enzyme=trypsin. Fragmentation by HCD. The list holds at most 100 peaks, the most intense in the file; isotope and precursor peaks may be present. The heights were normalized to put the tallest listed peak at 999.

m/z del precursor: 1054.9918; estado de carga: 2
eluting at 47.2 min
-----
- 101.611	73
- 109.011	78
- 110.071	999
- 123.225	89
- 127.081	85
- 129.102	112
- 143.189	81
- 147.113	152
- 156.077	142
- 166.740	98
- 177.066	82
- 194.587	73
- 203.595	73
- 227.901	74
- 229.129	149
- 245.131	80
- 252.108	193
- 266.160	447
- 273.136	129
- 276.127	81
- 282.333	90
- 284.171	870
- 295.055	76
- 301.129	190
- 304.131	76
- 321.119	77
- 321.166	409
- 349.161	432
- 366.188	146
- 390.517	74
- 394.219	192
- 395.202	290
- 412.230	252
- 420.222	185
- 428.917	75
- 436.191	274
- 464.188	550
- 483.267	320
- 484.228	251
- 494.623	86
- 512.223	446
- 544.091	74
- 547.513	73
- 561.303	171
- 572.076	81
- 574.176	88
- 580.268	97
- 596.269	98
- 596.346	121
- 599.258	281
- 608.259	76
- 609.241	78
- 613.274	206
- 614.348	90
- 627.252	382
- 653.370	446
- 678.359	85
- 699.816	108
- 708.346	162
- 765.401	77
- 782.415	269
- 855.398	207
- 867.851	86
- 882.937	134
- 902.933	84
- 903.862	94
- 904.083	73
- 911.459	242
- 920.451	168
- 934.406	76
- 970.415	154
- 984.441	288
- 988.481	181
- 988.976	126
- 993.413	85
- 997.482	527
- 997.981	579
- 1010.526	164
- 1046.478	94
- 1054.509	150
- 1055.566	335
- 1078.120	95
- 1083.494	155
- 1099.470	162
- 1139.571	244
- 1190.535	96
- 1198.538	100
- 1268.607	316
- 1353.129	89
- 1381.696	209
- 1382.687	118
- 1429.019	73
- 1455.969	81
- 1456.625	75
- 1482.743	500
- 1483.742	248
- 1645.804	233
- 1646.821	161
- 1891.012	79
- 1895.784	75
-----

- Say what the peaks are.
  110.071,imm(H)
284.171,y(2)
997.981,y(18)(2+) isotope
464.188,b(5)
997.482,y(18)(2+)
1482.743,y(13)
266.160,y(2)-H2O
653.370,y(6)
512.223,internal-PGGHY
349.161,internal-PGGH
627.252,b(6)
483.267,y(4)
1268.607,y(11)
395.202,y(3)-NH3
599.258,a(6)
436.191,a(5)
782.415,y(7)
412.230,y(3)
1483.742,y(13) isotope
1139.571,y(10)
911.459,y(8)
1645.804,y(14)
1381.696,y(12)
613.274,internal-PGGHYT
252.108,internal-GGH
394.219,y(3)-H2O
301.129,internal-HY
988.481,y(18)-H2O(2+)
920.451,y(16)(2+)
1010.526,y(9)
1099.470,b(10)
1646.821,y(14) isotope
147.113,y(1)
882.937,y(15)-H2O(2+)
273.136,internal-HY-CO
988.976,y(18)-H2O(2+) isotope
596.346,y(5)
129.102,y(1)-H2O
1198.538,b(11)
1046.478,parent-NH3(2+)
609.241,b(6)-H2O
1456.625,b(13)

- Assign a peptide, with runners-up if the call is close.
  DPGGHYTLQ[Deamidated]EVEEGLAQHK (0.99)

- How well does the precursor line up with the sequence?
  Taking 1054.9978 as the calculated m/z, the error equals -5.7 ppm.

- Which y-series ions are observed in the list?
  y1, y2, y3, y4, y5, y6, y7, y8, y9, y10, y11, y12, y13, y14, y16 and y18.

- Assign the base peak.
  You are looking at imm(H) at m/z 110.071, which corresponds to the immonium ion of histidine.